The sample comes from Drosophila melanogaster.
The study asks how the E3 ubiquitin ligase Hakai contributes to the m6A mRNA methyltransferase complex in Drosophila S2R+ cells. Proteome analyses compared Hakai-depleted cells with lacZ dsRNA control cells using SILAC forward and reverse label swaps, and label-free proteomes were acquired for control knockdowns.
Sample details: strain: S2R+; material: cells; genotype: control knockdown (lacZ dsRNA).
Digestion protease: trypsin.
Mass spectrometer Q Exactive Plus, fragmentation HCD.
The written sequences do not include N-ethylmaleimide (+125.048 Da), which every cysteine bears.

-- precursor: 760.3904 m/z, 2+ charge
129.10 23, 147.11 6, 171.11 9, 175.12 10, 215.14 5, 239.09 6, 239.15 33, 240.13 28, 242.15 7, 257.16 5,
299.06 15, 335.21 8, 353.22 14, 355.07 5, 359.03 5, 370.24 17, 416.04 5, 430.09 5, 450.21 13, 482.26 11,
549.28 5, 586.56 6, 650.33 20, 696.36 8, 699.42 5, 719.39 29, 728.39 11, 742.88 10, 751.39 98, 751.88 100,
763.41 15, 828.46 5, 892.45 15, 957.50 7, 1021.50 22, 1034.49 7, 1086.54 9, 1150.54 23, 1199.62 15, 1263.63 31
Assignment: QKLEEELTVM(+15.99)QR, very high
Mods: oxidation on M10 | Formula: C63H110N18O23S | Error: -3.3 ppm | Cleavages seen: 10 of 11 | Neutral mass: 1518.766 Da | Residues the ladder does not order: M10-Q11
What each peak is:
129.10 23 ?, 147.11 6 ?, 171.11 9 ?, 175.12 10 y1, 215.14 5 int LT, 239.09 6 ?, 239.15 33 b2-H2O, 240.13 28 b2-NH3, 242.15 7 ?, 257.16 5 b2,
299.06 15 ?, 335.21 8 ?, 353.22 14 b3-NH3, 355.07 5 ?, 359.03 5 ?, 370.24 17 b3, 416.04 5 ?, 430.09 5 ?, 450.21 13 y3, 482.26 11 b4-NH3,
549.28 5 y4, 586.56 6 ?, 650.33 20 y5, 696.36 8 y11^2, 699.42 5 y6-CH4SO, 719.39 29 ?, 728.39 11 p-CH4SO^2, 742.88 10 ?, 751.39 98 p-H2O^2, 751.88 100 p-NH3^2,
763.41 15 y6, 828.46 5 y7-CH4SO, 892.45 15 y7, 957.50 7 y8-CH4SO, 1021.50 22 y8, 1034.49 7 ?, 1086.54 9 y9-CH4SO, 1150.54 23 y9, 1199.62 15 y10-CH4SO, 1263.63 31 y10